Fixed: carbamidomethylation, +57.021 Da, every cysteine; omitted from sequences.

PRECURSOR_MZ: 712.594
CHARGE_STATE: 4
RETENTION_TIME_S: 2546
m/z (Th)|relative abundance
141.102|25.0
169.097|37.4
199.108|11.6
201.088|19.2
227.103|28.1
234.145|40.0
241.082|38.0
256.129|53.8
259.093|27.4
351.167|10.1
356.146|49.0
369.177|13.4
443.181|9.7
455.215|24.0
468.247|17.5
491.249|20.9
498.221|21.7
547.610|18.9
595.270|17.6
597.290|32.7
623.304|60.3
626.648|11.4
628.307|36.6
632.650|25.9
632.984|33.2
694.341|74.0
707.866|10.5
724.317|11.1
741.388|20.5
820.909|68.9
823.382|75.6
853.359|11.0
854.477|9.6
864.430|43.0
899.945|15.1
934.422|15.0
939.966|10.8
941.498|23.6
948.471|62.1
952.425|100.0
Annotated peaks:
952.43  b9
823.38  b8
694.34  b7
820.91  y15^2+
948.47  y18^2+
623.30  b6
256.13  internal-PAS
356.15  internal-PEE
864.43  y16^2+
234.15  y2
241.08  internal-EE-H2O
169.10  internal-PA
628.31  y5
632.98  y18^3+ iso1
227.10  internal-PE
259.09  internal-EE
632.65  y18^3+
141.10  internal-PA-CO
455.22  b4
941.50  y8
498.22  internal-PAAEE
491.25  y4
741.39  y6
201.09  internal-AE
547.61  y15^3+
595.27  internal-PEEPAA
899.95  y17^2+
934.42  b9-H2O
369.18  internal-EPAA
199.11  internal-PE-CO
939.97  y18-NH3^2+
707.87  y13^2+
854.48  y7
Putative peptide: VPEEPAAEEPASPEESSGLSLLHQESK, 0.95
PTMs: none
Theoretical neutral mass: 2846.3458 Da
Explained intensity: 92%
Bond coverage: 15 of 26
Protein: Mitogen-activated protein kinase kinase kinase 6 (MAP3K6, O95382)
Precursor neutral mass: 2846.347 Da
Order taken from the database: V1-E4, P5-A6, P13-E14, E15-L19, Q24-E25, S26-K27

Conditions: The sample under study is from Homo sapiens. Enzyme: trypsin. The fragmentation method was HCD.